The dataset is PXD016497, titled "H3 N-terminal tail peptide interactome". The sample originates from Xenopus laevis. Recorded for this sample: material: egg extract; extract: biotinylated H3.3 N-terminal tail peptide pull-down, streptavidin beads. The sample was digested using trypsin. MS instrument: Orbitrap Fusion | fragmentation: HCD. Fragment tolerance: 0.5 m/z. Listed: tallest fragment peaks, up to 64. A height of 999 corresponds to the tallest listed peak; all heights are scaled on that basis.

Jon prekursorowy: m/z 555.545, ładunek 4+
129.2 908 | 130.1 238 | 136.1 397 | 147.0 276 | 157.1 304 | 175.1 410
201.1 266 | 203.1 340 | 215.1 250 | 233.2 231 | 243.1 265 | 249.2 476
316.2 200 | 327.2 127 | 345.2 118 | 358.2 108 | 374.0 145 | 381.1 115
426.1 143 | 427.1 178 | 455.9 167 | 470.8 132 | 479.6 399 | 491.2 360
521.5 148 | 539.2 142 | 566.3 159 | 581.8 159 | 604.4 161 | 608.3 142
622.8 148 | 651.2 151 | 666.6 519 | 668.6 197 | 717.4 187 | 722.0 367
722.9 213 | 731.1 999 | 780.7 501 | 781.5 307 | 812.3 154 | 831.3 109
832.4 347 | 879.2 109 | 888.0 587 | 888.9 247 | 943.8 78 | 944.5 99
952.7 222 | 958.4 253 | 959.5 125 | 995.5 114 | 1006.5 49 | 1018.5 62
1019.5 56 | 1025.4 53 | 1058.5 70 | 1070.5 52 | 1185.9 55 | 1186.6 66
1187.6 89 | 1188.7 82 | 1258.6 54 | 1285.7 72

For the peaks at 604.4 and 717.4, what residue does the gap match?
gap=113.0; residue=leucine or isoleucine (L/I); residue mass=113.1

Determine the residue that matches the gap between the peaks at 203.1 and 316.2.
It works out to 113.1, which fits leucine or isoleucine (L/I) (residue mass 113.1).

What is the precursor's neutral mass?
2218.151 Da, from (m/z − 1.00728) × 4.

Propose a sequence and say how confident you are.
SDLESQVESLREELICLKK
Confidence: 0.99
Also possible: none

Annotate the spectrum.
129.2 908 [y1-H2O+] | 130.1 238 [?] | 136.1 397 [?] | 147.0 276 [y1+] | 157.1 304 [?] | 175.1 410 [a2+]
201.1 266 [?] | 203.1 340 [b2+] | 215.1 250 [?] | 233.2 231 [?] | 243.1 265 [?] | 249.2 476 [?]
316.2 200 [b3+] | 327.2 127 [?] | 345.2 118 [?] | 358.2 108 [?] | 374.0 145 [?] | 381.1 115 [?]
426.1 143 [?] | 427.1 178 [b4-H2O+] | 455.9 167 [?] | 470.8 132 [?] | 479.6 399 [?] | 491.2 360 [y4+]
521.5 148 [?] | 539.2 142 [?] | 566.3 159 [y9++] | 581.8 159 [?] | 604.4 161 [y5+] | 608.3 142 [?]
622.8 148 [y10++ or b11++] | 651.2 151 [?] | 666.6 519 [y11++] | 668.6 197 [?] | 717.4 187 [y6+] | 722.0 367 [?]
722.9 213 [?] | 731.1 999 [y12++] | 780.7 501 [y13++] | 781.5 307 [?] | 812.3 154 [?] | 831.3 109 [?]
832.4 347 [?] | 879.2 109 [y15-H2O++] | 888.0 587 [y15++] | 888.9 247 [?] | 943.8 78 [?] | 944.5 99 [?]
952.7 222 [y16++] | 958.4 253 [y8-NH3+ or b9-NH3+] | 959.5 125 [?] | 995.5 114 [?] | 1006.5 49 [?] | 1018.5 62 [?]
1019.5 56 [?] | 1025.4 53 [?] | 1058.5 70 [?] | 1070.5 52 [b10-H2O+] | 1185.9 55 [?] | 1186.6 66 [?]
1187.6 89 [?] | 1188.7 82 [?] | 1258.6 54 [?] | 1285.7 72 [?]

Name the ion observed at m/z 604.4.
The m/z 604.4 peak is y5+, meaning the last 5 residues (ICLKK), charge 1+.

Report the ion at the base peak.
The annotation at m/z 731.1 is y12++, which stands for the last 12 residues (ESLREELICLKK), charge 2+.

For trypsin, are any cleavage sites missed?
The count is 2, after R11 and K18.